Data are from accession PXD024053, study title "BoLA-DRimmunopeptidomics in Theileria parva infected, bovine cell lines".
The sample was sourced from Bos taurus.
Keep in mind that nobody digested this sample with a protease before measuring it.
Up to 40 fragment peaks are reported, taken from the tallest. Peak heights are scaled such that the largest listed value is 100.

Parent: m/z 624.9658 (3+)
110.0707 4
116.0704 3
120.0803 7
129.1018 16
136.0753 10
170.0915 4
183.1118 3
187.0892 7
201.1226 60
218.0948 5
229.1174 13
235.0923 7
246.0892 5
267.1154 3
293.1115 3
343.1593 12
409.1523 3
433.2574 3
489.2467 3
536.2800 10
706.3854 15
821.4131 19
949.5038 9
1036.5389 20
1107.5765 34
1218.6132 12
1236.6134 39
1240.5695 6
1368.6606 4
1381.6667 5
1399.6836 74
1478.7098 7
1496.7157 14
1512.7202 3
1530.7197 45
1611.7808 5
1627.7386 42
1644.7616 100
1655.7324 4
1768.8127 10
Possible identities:
#1 DLNMYEASKDGLFRVD | 99%
Modifications: none
Elemental formula: C81H125N21O28S
Mass error: +1.7 ppm
Share of listed intensity explained: 84%
Protein match: LIM domain-containing protein 1 (LIMD1, G5E5X0)
Species: Bos taurus
Precursor neutral mass: 1871.876 Da
Peak labels:
m/z 536.2800: y4
m/z 706.3854: y6
m/z 821.4131: y7
m/z 949.5038: y8
m/z 1036.5389: y9
m/z 1107.5765: y10
m/z 1236.6134: y11
m/z 1399.6836: y12
m/z 1530.7197: y13
m/z 1644.7616: y14
m/z 229.1174: b2
m/z 343.1593: b3
m/z 1218.6132: y11-H2O
m/z 1381.6667: y12-H2O
m/z 1512.7202: y13-H2O
m/z 1627.7386: y14-NH3
m/z 201.1226: a2
m/z 218.0948: int NM-CO
m/z 246.0892: int NM
m/z 293.1115: int YE
m/z 409.1523: int NMY
m/z 120.0803: immonium F
m/z 136.0753: immonium Y